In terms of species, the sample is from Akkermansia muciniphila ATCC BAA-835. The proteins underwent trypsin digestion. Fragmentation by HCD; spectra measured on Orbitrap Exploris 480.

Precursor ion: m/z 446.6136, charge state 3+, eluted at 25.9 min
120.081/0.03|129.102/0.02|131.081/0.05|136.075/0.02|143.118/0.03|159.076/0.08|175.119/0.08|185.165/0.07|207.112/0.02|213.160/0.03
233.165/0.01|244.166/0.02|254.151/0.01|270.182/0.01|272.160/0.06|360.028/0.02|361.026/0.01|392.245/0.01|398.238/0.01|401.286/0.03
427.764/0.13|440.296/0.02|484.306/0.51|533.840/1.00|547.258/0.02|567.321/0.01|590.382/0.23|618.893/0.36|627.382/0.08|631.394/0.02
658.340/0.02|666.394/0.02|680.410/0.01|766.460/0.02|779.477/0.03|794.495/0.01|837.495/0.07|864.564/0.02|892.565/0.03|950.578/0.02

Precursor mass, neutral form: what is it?
A neutral mass of 1336.819 Da follows from (m/z − 1.00728) × 3.

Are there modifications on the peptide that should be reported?
None to report.

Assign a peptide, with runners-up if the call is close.
TGIVIARPEIIR (prob. 0.99)

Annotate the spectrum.
175.119,y1
401.286,y3
627.382,y5
392.245,y6(2+)
427.764,y7(2+)
533.840,y9(2+)
590.382,y10(2+)
618.893,y11(2+)
159.076,b2
272.160,b3
766.460,y6-NH3
837.495,y7-NH3
950.578,y8-NH3
254.151,b3-H2O
131.081,a2
244.166,a3
185.165,int. IV-CO
213.160,int. IV
270.182,int. GIV
440.296,int. VIAR

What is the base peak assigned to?
The m/z 533.840 peak is y9(2+), meaning the last 9 residues (VIARPEIIR), charge 2+.

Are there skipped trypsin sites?
None present.

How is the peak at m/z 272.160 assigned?
The m/z 272.160 peak is b3, meaning the first 3 residues (TGI), charge 1+.

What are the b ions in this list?
b2 and b3.